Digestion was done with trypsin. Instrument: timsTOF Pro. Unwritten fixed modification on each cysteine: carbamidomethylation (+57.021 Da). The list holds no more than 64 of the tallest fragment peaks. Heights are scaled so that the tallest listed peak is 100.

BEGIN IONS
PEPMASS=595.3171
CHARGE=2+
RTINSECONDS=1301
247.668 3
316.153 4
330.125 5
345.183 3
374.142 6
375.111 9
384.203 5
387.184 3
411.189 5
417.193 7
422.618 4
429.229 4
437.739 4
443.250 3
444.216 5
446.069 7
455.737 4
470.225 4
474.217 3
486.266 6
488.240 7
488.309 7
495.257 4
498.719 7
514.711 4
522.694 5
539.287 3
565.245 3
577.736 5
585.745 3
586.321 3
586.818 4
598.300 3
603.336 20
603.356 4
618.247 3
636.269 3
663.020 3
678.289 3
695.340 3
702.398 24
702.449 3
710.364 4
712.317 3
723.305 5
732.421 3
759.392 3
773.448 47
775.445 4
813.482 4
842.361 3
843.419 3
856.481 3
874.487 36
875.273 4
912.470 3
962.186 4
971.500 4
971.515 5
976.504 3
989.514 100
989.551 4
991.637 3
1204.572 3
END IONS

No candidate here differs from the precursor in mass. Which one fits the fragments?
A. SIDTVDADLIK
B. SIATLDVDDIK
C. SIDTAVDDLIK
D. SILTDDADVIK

C, that is, SIDTAVDDLIK. b and y ions matched in the spectrum: 8 for A, 2 for B, 11 for C and 2 for D.

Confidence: confident, 99%
What each peak is:
m/z 316.153: b3
m/z 387.184: int DTAV
m/z 417.193: b4
m/z 429.229: y8-NH3²⁺
m/z 437.739: y8²⁺
m/z 470.225: b5-H2O
m/z 486.266: y9-H2O²⁺
m/z 488.240: b5
m/z 488.309: y4
m/z 495.257: y9²⁺
m/z 586.321: precursor-H2O²⁺
m/z 586.818: precursor-H2O²⁺ iso1
m/z 603.336: y5
m/z 702.398: y6
m/z 773.448: y7
m/z 856.481: y8-H2O
m/z 874.487: y8
m/z 971.500: y9-H2O
m/z 989.514: y9